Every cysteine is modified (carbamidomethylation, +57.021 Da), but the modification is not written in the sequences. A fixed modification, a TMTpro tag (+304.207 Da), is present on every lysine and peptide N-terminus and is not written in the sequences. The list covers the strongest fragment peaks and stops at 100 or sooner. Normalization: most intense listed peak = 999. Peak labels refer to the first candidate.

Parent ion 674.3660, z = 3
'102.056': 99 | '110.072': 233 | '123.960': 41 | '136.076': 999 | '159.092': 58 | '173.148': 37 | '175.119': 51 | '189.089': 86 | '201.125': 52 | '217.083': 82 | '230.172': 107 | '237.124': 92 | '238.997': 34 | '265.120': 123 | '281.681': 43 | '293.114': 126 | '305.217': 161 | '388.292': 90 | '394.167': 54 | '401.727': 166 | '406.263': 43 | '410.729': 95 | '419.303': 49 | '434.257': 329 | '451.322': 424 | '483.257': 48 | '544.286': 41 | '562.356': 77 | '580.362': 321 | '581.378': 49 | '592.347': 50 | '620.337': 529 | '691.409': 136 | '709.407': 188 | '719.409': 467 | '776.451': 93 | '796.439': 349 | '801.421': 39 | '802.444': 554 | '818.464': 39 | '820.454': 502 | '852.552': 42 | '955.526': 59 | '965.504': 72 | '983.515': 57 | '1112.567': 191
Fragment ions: 451.32 y1+ +K; 580.36 y2+ +E; 709.41 y3+ +E; 796.44 y4+ +S; 434.26 b1+ +E; 620.34 b2+ +W; 719.41 b3+ +V; 820.45 b4+ +T; 983.52 b5+ +Y; 1112.57 b6+ +E; 562.36 y2-H2O+; 281.68 y2-H2O++; 802.44 b4-H2O+; 965.50 b5-H2O+; 406.26 a1+; 592.35 a2+; 691.41 a3+; 955.53 a5+; 189.09 internal-SE-CO; 201.13 internal-VT; 217.08 internal-SE; 237.12 internal-TY-CO; 265.12 internal-TY; 293.11 internal-YE; 102.06 imm. E; 136.08 imm. Y; 159.09 imm. W; 305.22 tag ion
Best hit: EWVTYEISEEK
How sure: 99%
Also possible: none in contention
Mods: only the fixed ones
Molecular formula: C80[13C]14H143N15[15N]4O29
Calculated monoisotopic mass: 2020.0650 Da
Precursor mass error: +5.5 ppm
Explained intensity: 83%
Bonds covered: 10 of 10
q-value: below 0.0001
Protein's organism: Mus musculus
Precursor neutral mass: 2020.076 Da
Residues whose order the peaks leave open: none

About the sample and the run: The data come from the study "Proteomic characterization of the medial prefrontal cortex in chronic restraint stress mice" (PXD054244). The sample was prepared from Mus musculus. Recorded for this sample: material: medial prefrontal cortex. The digest was prepared with trypsin. The mass spectrometer was Orbitrap Fusion Lumos.